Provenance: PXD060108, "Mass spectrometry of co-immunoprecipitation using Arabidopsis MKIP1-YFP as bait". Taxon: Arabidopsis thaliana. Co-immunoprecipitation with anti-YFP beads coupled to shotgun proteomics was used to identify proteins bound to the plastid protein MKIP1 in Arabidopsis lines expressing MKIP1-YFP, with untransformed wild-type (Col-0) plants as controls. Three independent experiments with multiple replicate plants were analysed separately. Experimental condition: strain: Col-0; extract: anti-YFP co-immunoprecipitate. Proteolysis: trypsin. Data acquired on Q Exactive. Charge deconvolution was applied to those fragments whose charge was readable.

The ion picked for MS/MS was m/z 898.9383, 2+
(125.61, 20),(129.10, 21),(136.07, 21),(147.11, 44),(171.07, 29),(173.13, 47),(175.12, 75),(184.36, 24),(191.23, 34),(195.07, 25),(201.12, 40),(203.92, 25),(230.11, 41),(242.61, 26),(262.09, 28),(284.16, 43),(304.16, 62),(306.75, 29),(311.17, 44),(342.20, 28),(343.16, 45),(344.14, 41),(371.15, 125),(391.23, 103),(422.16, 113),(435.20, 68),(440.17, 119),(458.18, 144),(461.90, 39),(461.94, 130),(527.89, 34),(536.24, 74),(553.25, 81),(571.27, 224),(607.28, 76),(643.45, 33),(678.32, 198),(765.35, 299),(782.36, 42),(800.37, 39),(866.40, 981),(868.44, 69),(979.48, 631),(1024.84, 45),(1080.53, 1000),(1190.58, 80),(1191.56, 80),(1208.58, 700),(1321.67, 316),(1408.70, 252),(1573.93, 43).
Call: ETGTSLQTLTSAATMER
Confidence: 0.99
Alternative assignments: none found
Mods: none
Precursor mass error: -0.1 ppm
Intensity explained: 80%
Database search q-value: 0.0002
Neutral mass: 1795.862 Da
Order not fixed by the main ion series: E1-T4
Ion assignments:
173.13 → internal SL-CO
175.12 → y1
201.12 → internal SL
230.11 → internal QT
304.16 → y2
371.15 → b4-H2O
435.20 → y3
458.18 → b5-H2O
536.24 → y4
571.27 → b6-H2O
607.28 → y5
678.32 → y6
765.35 → y7
800.37 → b8-H2O
866.40 → y8
979.48 → y9
1080.53 → y10
1190.58 → b12
1191.56 → y11-NH3
1208.58 → y11
1321.67 → y12
1408.70 → y13